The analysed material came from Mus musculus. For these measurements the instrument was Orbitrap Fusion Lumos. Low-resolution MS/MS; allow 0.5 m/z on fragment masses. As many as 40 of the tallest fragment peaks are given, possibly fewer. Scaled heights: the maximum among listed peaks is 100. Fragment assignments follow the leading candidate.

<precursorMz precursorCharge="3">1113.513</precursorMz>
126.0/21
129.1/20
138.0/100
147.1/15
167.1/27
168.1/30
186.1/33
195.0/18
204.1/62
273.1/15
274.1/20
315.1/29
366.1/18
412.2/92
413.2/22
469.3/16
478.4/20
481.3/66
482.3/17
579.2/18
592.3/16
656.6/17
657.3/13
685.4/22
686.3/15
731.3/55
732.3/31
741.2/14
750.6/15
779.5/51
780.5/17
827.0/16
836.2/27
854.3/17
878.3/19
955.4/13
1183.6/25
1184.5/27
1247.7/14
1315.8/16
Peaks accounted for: none
Suggested sequence: no confident match
Precursor neutral mass: 3337.517 Da